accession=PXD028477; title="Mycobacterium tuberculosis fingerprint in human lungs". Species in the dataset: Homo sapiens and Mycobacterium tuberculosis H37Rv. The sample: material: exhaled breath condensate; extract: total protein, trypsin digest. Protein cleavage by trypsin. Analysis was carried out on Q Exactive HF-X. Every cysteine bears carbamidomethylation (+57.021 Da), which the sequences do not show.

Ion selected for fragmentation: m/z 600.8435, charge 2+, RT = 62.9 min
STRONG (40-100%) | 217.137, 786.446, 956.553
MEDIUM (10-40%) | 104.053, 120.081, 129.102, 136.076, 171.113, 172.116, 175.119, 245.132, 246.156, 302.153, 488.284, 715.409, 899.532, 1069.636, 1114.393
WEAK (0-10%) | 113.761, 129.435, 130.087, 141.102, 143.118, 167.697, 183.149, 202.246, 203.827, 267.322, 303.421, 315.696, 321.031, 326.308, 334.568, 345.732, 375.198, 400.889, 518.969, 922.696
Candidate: MLGLANLIEAR
ID confidence: 99%
Elemental formula: C52H93N15O15S
Monoisotopic mass: 1199.6696 Da
Mass error: +2.3 ppm
Matched intensity: 68%
Cleavages seen: 9 of 10
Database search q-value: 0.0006
Species: Mycobacterium tuberculosis
Neutral mass: 1199.672 Da
Cleavage: one end was not made by the enzyme
Order taken from the database: N6-L7
Interpreted peaks: 956.553 (y9); 217.137 (a2); 786.446 (y7); 302.153 (b3); 104.053 (imm M); 246.156 (y2); 245.132 (b2); 715.409 (y6); 488.284 (y4); 175.119 (y1); 899.532 (y8); 171.113 (int. LG); 1069.636 (y10); 375.198 (y3); 143.118 (int. LG-CO)